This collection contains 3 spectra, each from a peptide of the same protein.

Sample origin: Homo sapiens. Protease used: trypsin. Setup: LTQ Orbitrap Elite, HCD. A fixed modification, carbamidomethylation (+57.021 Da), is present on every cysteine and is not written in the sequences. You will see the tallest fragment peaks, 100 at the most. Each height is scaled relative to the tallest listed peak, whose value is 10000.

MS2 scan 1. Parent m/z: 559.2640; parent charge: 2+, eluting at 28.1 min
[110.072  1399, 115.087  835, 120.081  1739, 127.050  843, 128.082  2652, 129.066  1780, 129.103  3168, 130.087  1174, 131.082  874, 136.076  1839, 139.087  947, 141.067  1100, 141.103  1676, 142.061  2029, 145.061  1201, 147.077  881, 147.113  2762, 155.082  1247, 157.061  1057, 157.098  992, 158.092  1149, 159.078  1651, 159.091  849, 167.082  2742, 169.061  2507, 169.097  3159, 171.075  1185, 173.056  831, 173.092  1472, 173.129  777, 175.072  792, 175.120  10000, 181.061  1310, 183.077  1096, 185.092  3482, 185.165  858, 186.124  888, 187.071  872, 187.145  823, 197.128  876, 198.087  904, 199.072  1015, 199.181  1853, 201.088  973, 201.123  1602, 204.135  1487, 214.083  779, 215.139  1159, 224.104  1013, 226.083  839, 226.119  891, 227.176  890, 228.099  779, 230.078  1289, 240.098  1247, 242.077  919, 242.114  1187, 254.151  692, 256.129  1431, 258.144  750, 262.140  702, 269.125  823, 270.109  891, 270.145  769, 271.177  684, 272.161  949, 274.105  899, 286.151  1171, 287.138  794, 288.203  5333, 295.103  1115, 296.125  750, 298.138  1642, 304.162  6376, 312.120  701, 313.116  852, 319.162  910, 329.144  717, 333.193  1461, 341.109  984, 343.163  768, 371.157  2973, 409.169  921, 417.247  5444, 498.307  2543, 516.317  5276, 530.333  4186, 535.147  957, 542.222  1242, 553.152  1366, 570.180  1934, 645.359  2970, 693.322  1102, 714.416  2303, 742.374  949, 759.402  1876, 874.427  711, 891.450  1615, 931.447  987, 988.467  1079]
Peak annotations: 175.120: y1 +R | 304.162: y2 +E | 417.247: y3 +I | 530.333: y4 +L | 645.359: y5 +D | 759.402: y6 +N | 874.427: y7 +D | 931.447: y8 +G | 988.467: y9 +G | 187.071: b2 +EG | 158.092: y1-NH3 | 286.151: y2-H2O | 287.138: y2-NH3 | 742.374: y6-NH3 | 169.061: b2-H2O | 226.083: b3-H2O | 341.109: b4-H2O | 570.180: b6-H2O | 159.078: a2 | 230.078: int GGD | 343.163: int NDL
Proposed peptides:
- EGGDNDLIER, probability 0.99

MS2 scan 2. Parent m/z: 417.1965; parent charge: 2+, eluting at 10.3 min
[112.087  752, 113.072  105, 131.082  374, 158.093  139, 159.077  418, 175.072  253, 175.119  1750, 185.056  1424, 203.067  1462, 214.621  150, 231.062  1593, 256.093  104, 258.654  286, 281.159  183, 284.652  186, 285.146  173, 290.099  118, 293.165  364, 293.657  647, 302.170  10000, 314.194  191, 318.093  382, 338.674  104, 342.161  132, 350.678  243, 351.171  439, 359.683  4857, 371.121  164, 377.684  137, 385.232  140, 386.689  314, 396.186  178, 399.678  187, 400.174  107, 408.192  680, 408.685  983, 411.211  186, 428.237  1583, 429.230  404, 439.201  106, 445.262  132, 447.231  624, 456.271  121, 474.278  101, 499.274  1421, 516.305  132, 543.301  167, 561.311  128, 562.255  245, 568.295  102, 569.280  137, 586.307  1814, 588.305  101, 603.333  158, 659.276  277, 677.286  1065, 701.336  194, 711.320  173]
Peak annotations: 175.119: y1 +R | 445.262: y3 +NR | 516.305: y4 +A | 258.654: y4^2+ | 603.333: y5 +S | 302.170: y5^2+ | 359.683: y6^2+ +D | 231.062: b2 +DD | 318.093: b3 +S | 659.276: b6 +ANR | 158.093: y1-NH3 | 314.194: y2-NH3 | 428.237: y3-NH3 | 499.274: y4-NH3 | 586.307: y5-NH3 | 293.165: y5-H2O^2+ | 293.657: y5-NH3^2+ | 701.336: y6-NH3 | 350.678: y6-H2O^2+ | 351.171: y6-NH3^2+ | 371.121: b4-H2O | 203.067: a2 | 290.099: a3 | 408.192: precursor-H2O^2+ | 408.685: precursor-NH3^2+ | 131.082: int SA-CO | 159.077: int SA | 112.087: R-NH3 immonium
Proposed peptides:
- DDSANRR, probability 0.98

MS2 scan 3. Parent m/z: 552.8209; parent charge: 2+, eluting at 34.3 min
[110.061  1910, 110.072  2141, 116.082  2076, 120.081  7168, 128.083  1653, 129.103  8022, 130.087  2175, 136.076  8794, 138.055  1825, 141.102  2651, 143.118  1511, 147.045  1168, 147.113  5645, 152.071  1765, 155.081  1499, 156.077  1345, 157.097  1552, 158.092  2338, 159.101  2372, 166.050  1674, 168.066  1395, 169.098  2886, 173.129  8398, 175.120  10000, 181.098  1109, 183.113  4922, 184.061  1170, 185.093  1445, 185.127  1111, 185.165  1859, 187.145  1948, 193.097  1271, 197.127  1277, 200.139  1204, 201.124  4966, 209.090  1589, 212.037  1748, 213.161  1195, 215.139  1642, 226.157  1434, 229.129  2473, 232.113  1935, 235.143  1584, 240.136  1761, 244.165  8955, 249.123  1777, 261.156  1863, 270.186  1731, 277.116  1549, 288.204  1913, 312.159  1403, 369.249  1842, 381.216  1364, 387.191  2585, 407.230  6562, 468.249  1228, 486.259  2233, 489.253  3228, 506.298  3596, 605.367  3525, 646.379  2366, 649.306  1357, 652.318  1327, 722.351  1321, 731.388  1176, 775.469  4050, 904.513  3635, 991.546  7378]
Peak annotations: 147.113: y1 +K | 244.165: y2 +P | 407.230: y3 +Y | 506.298: y4 +V | 605.367: y5 +V | 775.469: y7 +GL | 904.513: y8 +E | 991.546: y9 +S | 201.124: b2 +IS | 387.191: b4 +EG | 129.103: y1-H2O | 130.087: y1-NH3 | 226.157: y2-H2O | 183.113: b2-H2O | 312.159: b3-H2O | 173.129: a2 | 185.165: int LV-CO | 213.161: int LV | 369.249: int GLVV | 136.076: Y immonium
Proposed peptides:
- ISEGLVVYPK, probability 0.99

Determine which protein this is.
Adenylosuccinate lyase (ADSL, P30566).

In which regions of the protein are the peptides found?
DDSANRR (332-338), ISEGLVVYPK (358-367), EGGDNDLIER (417-426).

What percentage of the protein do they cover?
27 of 484 residues covered (6%).